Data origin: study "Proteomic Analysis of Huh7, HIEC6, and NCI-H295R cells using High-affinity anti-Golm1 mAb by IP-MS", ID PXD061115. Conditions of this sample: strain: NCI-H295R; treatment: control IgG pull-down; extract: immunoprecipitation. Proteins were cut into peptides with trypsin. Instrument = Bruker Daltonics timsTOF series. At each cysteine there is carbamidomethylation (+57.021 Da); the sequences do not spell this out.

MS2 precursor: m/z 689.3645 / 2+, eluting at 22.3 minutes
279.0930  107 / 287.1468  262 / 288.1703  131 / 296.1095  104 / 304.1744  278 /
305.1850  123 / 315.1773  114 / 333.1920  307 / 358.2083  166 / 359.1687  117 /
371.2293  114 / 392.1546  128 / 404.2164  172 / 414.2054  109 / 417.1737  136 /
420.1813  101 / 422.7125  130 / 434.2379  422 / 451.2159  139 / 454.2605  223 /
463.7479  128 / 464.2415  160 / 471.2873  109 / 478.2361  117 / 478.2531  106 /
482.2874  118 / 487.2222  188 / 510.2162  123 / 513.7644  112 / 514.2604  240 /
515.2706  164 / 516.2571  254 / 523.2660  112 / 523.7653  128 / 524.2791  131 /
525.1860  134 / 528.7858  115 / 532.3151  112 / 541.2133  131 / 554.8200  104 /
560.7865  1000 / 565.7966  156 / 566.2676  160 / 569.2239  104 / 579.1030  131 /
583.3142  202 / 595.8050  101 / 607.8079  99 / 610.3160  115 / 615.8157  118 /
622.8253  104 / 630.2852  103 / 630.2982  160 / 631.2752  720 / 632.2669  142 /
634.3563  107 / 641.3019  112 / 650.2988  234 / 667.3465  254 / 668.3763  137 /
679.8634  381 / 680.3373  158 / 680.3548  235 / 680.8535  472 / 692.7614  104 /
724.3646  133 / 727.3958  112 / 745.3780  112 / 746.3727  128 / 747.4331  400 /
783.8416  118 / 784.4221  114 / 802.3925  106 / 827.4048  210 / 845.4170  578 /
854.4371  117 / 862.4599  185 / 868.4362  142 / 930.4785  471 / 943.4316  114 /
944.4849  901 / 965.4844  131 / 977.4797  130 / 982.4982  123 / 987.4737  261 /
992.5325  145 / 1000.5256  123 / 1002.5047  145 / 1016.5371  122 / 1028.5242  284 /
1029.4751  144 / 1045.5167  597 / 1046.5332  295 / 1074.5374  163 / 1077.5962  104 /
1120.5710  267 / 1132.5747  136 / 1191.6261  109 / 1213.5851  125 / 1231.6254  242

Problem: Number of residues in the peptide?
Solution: Residue count: 11.

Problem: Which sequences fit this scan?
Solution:
#1 FRPDDITVTWK, 90%

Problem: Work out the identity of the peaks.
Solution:
333.1920  y2
434.2379  y3
634.3563  y5
747.4331  y6
862.4599  y7
977.4797  y8
1074.5374  y9
615.8157  y10^2
304.1744  b2
516.2571  b4
631.2752  b5
845.4170  b7
944.4849  b8
1045.5167  b9
523.2660  b9^2
1231.6254  b10
315.1773  y2-H2O
287.1468  b2-NH3
827.4048  b7-H2O
414.2054  b7-H2O^2
463.7479  b8-H2O^2
1028.5242  b9-NH3
514.2604  b9-H2O^2
1213.5851  b10-H2O
680.3548  precursor-H2O^2
680.8535  precursor-NH3^2
523.7653  b9^2 isotope

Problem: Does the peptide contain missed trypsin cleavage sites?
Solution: Count: 0.

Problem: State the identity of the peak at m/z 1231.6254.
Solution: Ion: b10. m/z: 1231.6254. Corresponds to the first 10 residues (FRPDDITVTW), charge 1+.